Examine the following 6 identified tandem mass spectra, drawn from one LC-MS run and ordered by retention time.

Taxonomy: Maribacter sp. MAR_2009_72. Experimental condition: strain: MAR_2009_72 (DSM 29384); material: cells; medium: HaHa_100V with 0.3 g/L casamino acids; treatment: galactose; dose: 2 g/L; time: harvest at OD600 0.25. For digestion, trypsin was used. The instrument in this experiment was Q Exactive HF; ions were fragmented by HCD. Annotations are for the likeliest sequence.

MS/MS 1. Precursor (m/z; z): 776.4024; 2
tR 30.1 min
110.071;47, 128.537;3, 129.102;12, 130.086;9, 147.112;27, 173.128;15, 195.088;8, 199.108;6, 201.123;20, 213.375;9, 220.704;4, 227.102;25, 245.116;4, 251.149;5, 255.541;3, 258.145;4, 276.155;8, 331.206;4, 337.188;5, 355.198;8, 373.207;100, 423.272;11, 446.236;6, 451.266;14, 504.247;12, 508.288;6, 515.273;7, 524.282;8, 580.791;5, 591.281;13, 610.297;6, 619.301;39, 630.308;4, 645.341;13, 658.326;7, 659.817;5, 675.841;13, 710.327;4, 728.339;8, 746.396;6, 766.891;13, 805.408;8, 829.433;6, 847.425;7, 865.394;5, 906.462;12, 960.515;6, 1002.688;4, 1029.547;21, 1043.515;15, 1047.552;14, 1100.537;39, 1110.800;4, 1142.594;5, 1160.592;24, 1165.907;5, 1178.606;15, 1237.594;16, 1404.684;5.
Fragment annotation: 373.207 (y3) | 110.071 (imm(H)) | 1100.537 (y10) | 619.301 (y11++) | 147.112 (y1) | 227.102 (PE internal) | 1160.592 (b11-H2O) | 1029.547 (b10-H2O) | 201.123 (b2) | 1237.594 (y11) | 1178.606 (b11) | 1043.515 (y9) | 173.128 (a2) | 451.266 (b4) | 1047.552 (b10) | 766.891 (precursor-H2O++) | 591.281 (y5) | 675.841 (y12++) | 645.341 (b6) | 129.102 (y1-H2O) | 504.247 (y4) | 906.462 (y8) | 423.272 (a4) | 130.086 (y1-NH3) | 355.198 (y3-H2O) | 195.088 (HG internal) | 805.408 (y7) | 524.282 (b10++) | 276.155 (y2) | 515.273 (b10-H2O++) | 960.515 (b9) | 746.396 (b7) | 199.108 (PE-CO internal) | 829.433 (b8-H2O) | 610.297 (y11-H2O++) | 508.288 (b5) | 1404.684 (b13) | 251.149 (LH internal) | 580.791 (b11-H2O++) | 258.145 (y2-H2O)
Assignment: SLLHGHTTLSMPEK at M+1 (0.99)
Modified residues: none | Neutral mass: 1550.790 Da (M+1 peak) | Order not fixed by the main ion series: S1-L2, T8-L9

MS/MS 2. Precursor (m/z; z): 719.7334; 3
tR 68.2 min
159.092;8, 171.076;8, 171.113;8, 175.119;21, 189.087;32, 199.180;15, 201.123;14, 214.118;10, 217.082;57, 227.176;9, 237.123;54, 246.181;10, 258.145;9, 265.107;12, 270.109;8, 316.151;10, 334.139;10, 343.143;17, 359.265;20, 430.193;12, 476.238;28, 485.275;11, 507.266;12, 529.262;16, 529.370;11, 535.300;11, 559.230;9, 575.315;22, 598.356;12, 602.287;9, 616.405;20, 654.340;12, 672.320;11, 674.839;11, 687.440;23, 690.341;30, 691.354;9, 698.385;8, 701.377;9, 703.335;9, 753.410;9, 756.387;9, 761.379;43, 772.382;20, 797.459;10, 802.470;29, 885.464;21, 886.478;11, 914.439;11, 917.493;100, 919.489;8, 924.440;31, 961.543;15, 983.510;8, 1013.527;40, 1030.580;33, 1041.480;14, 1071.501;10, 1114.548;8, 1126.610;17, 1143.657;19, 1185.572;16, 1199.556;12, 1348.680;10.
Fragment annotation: 917.493 (y9) | 217.082 (b2) | 1013.527 (b9) | 1030.580 (y10) | 189.087 (a2) | 802.470 (y8) | 687.440 (y7) | 885.464 (b8) | 616.405 (y6) | 772.382 (b7) | 359.265 (y3) | 1143.657 (y11) | 1126.610 (b10) | 529.262 (b5) | 199.180 (LL-CO internal) | 961.543 (y18-H2O++) | 507.266 (b9++) | 430.193 (b4) | 529.370 (y5) | 485.275 (KDIQ internal) | 214.118 (VN internal) | 246.181 (y2) | 316.151 (b3) | 227.176 (LL internal) | 258.145 (SGI internal) | 171.113 (GI internal)
Assignment: SEVNVKDIQLLDDASGILVK at M+1 (0.99)
Modified residues: none | Neutral mass: 2156.178 Da (M+1 peak) | Order not fixed by the main ion series: S1-E2, K6-D7, G16-I17, V19-K20

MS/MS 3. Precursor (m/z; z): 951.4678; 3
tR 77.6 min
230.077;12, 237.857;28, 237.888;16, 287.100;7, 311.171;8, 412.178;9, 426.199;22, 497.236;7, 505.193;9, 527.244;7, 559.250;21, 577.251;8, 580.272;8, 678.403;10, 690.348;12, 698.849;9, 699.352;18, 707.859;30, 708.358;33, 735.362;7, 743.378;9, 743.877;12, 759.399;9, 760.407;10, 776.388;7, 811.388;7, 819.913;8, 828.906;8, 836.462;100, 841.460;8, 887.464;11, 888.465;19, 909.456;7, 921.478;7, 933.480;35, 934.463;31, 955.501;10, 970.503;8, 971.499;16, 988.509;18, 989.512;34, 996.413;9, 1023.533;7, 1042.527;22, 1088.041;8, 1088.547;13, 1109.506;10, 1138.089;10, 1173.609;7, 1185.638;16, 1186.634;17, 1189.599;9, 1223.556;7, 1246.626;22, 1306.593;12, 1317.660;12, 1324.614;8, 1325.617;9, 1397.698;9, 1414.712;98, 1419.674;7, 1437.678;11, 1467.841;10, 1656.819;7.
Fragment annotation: 1414.712 (y12) | 708.358 (y12++ M+1) | 707.859 (y12++) | 1246.626 (y10) | 1042.527 (y8) | 699.352 (y12-NH3++) | 1306.593 (b12-H2O) | 1317.660 (y11) | 230.077 (GN[Deamidated]G internal) | 1437.678 (b13) | 678.403 (y5) | 1109.506 (b10) | 955.501 (y7) | 1189.599 (y9) | 698.849 (y12-H2O++) | 1325.617 (b12 M+1) | 996.413 (b9) | 1397.698 (y12-NH3) | 1324.614 (b12) | 841.460 (y6) | 1419.674 (b13-H2O) | 1223.556 (b11)
Assignment: TAFGN[Deamidated]GHFYINTLPAGFSNYYLLNR at M+1 (0.90)
Modified residues: deamidation on N5 | Neutral mass: 2851.382 Da (M+1 peak) | Order not fixed by the main ion series: T1-Y9, Y21-R25

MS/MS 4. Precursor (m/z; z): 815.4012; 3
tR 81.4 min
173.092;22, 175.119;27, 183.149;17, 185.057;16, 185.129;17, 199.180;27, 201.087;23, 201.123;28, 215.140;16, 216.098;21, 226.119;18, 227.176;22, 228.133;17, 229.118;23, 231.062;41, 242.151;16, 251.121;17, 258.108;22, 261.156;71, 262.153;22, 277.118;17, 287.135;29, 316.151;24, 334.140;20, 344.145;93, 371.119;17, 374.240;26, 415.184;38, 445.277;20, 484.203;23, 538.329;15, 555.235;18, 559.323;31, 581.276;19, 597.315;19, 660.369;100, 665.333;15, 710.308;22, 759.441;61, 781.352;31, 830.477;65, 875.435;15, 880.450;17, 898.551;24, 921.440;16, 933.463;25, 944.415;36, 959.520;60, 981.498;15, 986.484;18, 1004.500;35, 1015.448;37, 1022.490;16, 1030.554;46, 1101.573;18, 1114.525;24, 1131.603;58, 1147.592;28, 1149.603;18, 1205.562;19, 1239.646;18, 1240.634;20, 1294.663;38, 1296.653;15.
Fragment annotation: 660.369 (y6) | 344.145 (b3) | 261.156 (y2) | 830.477 (y8) | 759.441 (y7) | 959.520 (y9) | 1131.603 (y11) | 1030.554 (y10) | 231.062 (b2) | 1294.663 (y12) | 415.184 (b4) | 559.323 (y5) | 287.135 (TNA internal) | 201.123 (VT internal) | 374.240 (y3) | 316.151 (a3) | 484.203 (b5-H2O) | 229.118 (DL internal) | 201.087 (AE internal) | 173.092 (TA internal) | 216.098 (TN internal) | 334.140 (GFE internal) | 445.277 (y4) | 555.235 (b6-H2O) | 185.129 (LA internal) | 228.133 (IN internal) | 277.118 (FE internal)
Assignment: DDLASAGFEELYTAEAVTNAINK at M+2 (0.99)
Modified residues: none | Neutral mass: 2443.182 Da (M+2 peak) | Order not fixed by the main ion series: S5-L11, N22-K23

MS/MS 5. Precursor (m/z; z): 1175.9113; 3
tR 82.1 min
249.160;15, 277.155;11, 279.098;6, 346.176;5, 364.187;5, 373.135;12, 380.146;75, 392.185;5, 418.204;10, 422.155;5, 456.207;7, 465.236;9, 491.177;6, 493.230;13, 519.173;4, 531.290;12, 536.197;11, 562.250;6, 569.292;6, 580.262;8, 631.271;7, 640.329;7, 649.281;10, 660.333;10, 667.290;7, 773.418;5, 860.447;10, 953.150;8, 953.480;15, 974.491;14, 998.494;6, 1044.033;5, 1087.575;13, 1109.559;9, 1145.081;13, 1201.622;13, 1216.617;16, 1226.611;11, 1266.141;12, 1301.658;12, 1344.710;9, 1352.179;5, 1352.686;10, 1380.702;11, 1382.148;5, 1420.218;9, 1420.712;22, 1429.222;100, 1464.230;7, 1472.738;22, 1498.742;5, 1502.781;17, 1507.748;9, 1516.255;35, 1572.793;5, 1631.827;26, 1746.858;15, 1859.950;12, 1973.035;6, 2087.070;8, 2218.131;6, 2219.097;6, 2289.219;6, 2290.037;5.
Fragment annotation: 1429.222 (y26++) | 380.146 (b3) | 1516.255 (y28++) | 1631.827 (y14) | 1472.738 (y27++) | 1420.712 (y26-NH3++) | 1502.781 (y13) | 1216.617 (y10) | 249.160 (YL-CO internal) | 1746.858 (y15) | 974.491 (y8) | 1201.622 (y21++) | 493.230 (b4) | 1087.575 (y9) | 1145.081 (y20++) | 531.290 (y4) | 1859.950 (y16) | 1301.658 (y23++) | 1266.141 (y22++) | 1380.702 (y25++) | 277.155 (YL internal) | 649.281 (b6-H2O) | 418.204 (y3) | 860.447 (y7) | 1352.686 (y24++ M+1) | 660.333 (y5) | 1507.748 (y28-NH3++) | 465.236 (a4) | 1344.710 (y11) | 1420.218 (y26-H2O++) | 1109.559 (y19++) | 2087.070 (y18) | 580.262 (b5) | 667.290 (b6) | 456.207 (PGTAE internal) | 1464.230 (y27-NH3++) | 2218.131 (y19) | 562.250 (b5-H2O) | 279.098 (DY internal) | 1973.035 (y17) | 569.292 (PGTAEL internal) | 1044.033 (y18++) | 1572.793 (y29++) | 773.418 (y6) | 364.187 (YLS internal) | 1352.179 (y24++) | 392.185 (DYL internal) | 346.176 (YLS-H2O internal)
Assignment: TDYLSSPGTAELAMNLLDEGTKELNSLEINER at M+2 (0.99)
Modified residues: none | Neutral mass: 3524.712 Da (M+2 peak) | Order not fixed by the main ion series: T1-Y3, G20-T21, N30-R32

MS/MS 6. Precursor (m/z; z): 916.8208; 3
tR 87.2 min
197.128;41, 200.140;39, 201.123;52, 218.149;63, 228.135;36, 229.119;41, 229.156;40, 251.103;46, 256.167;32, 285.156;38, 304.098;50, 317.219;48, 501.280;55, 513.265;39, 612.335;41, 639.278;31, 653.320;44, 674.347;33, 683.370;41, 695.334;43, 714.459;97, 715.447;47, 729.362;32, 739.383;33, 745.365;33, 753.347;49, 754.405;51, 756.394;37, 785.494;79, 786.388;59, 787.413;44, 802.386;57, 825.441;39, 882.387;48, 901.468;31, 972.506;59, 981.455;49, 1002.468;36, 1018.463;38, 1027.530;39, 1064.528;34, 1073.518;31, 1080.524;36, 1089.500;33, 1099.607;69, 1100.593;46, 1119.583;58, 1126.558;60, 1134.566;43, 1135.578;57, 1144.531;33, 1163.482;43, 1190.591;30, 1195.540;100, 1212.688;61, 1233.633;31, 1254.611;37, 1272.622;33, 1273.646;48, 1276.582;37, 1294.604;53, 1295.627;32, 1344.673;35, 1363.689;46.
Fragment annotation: 714.459 (y8) | 785.494 (y9) | 1099.607 (y12) | 218.149 (y2) | 1212.688 (y13) | 201.123 (y2-NH3) | 754.405 (b8) | 317.219 (y3) | 612.335 (b6) | 683.370 (b7) | 200.140 (y2-H2O) | 825.441 (b9) | 513.265 (b5) | 285.156 (GGGL internal) | 1254.611 (b13-H2O) | 228.135 (GGL internal) | 1272.622 (b13) | 256.167 (b3)
Assignment: AAIEQVAAAQGFDYVIDAQAGGGLIVAK at M+2 (0.90)
Modified residues: none | Neutral mass: 2747.441 Da (M+2 peak) | Order not fixed by the main ion series: A1-I3, E4-Q5, Q10-D13, Y14-V15, D17-Q19, G21-I25, A27-K28